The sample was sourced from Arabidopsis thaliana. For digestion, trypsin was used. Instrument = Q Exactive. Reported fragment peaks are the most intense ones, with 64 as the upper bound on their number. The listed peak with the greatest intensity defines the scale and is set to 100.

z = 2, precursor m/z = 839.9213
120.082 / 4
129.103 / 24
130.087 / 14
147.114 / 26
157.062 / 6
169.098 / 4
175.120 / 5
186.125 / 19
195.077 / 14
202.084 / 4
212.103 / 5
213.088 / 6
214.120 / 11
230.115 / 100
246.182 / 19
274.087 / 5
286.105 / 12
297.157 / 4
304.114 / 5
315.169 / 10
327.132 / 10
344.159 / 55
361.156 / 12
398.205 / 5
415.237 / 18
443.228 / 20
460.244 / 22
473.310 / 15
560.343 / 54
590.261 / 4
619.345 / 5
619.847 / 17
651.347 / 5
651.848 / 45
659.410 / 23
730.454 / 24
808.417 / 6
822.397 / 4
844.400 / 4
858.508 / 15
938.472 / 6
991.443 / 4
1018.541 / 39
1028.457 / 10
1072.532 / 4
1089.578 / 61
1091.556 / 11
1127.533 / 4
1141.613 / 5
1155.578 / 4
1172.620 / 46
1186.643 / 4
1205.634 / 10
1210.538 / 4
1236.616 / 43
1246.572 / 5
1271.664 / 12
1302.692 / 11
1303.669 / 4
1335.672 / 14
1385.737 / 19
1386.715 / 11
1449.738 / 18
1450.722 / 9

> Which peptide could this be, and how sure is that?
TQNVM[+15.9949]AC[+57.0215]QAVSNIVK
Confidence in the match: near certain, 99%

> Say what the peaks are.
y1-H2O at 129.103 | y1-NH3 at 130.087 | y1 at 147.114 | int(NV-CO) at 186.125 | int(SN) at 202.084 | b2-H2O at 212.103 | b2-NH3 at 213.088 | int(NV) at 214.120 | b2 at 230.115 | y2 at 246.182 | int(SNI-H2O) at 297.157 | int(SNI) at 315.169 | b3-NH3 at 327.132 | b3 at 344.159 | int(NVM[+15.9949]) at 361.156 | b4 at 443.228 | y4 at 473.310 | y5 at 560.343 | b5 at 590.261 | y6 at 659.410 | y7 at 730.454 | y8 at 858.508 | y9 at 1018.541 | y10 at 1089.578 | y11-CH4SO at 1172.620 | y11 at 1236.616 | y12 at 1335.672 | y13-CH4SO at 1385.737 | y13 at 1449.738

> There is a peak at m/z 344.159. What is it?
m/z 344.159: b3, the first 3 residues (TQN), charge 1+.

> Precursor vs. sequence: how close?
+6.1 ppm, based on a calculated m/z of 839.9162.

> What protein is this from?
T-complex protein 1 subunit alpha (CCT1, P28769), residues 22 to 36 (not unique: other genes encoding it, 1).

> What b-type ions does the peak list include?
b2, b3, b4 and b5.